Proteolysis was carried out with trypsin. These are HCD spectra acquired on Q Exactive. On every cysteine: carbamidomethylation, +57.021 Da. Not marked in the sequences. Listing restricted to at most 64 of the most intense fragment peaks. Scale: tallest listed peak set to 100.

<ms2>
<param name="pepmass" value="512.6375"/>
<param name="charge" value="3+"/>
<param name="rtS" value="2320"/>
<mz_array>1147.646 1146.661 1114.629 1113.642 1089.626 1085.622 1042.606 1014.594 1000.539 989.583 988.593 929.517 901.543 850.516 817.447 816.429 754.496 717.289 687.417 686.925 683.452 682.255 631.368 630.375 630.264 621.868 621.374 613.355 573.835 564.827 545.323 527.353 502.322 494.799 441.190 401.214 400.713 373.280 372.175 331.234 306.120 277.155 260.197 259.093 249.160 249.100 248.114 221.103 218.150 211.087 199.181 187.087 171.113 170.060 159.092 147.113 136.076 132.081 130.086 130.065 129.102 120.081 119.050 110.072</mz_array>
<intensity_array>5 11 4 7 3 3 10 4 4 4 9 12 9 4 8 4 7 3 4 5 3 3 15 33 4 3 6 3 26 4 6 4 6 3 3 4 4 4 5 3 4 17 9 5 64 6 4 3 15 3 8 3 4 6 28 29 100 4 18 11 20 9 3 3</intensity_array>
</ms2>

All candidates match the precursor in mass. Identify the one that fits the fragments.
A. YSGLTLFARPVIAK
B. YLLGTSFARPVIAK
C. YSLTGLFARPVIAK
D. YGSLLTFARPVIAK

B, sequence YLLGTSFARPVIAK.

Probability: 99%
Fragment assignments: y1 = 147.113, y2 = 218.150, y3 = 331.234, y5 = 527.353, y6 = 683.452, y7 = 754.496, y9 = 988.593, y9 2+ = 494.799, y10 2+ = 545.323, y11 = 1146.661, y11 2+ = 573.835, y12 2+ = 630.375, y13 2+ = 686.925, b2 = 277.155, y1-H2O = 129.102, y1-NH3 = 130.086, y11-H2O 2+ = 564.827, y12-H2O 2+ = 621.374, y12-NH3 2+ = 621.868, a2 = 249.160, internal LG = 171.113, immonium F = 120.081, immonium Y = 136.076
Another precursor seems to contribute: QHGYSGSWEELLK, charge 3, m/z 511.92; its peaks: y2 = 260.197, y3 = 373.280, y4 = 502.322, b6 = 630.264, y5 = 631.368, y6 = 817.447